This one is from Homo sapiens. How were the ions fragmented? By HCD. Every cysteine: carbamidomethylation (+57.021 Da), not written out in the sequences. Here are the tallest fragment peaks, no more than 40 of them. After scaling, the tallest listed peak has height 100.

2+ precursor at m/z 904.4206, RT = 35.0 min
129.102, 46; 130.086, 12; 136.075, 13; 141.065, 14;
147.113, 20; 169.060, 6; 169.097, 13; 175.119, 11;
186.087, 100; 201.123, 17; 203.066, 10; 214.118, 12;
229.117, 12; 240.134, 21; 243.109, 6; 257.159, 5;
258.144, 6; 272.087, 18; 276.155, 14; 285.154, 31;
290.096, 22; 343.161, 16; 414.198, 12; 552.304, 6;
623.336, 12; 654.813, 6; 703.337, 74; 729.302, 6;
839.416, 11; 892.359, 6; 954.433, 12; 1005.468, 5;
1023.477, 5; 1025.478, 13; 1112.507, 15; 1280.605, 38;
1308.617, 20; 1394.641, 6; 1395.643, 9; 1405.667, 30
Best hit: ANVENPASADSEAYIEK, confident, 99%
Modified residues: none
Monoisotopic mass: 1806.8272 Da
Precursor error: -0.3 ppm
Matched intensity: 65%
Taxon: Homo sapiens
Marked peaks: y1 at 147.113, y2 at 276.155, y4 at 552.304, y5 at 623.336, y7 at 839.416, y8 at 954.433, y9 at 1025.478, y10 at 1112.507, y12 at 1280.605, y13 at 1394.641, b2 at 186.087, b3 at 285.154, b4 at 414.198, y1-H2O at 129.102, y1-NH3 at 130.086, y2-H2O at 258.144, b2-NH3 at 169.060, a3 at 257.159, int. PA at 169.097, int. VE-CO at 201.123, int. DS at 203.066, int. NV at 214.118, int. VE at 229.117, int. NVE at 343.161, imm(Y) at 136.075, y13 iso1 at 1395.643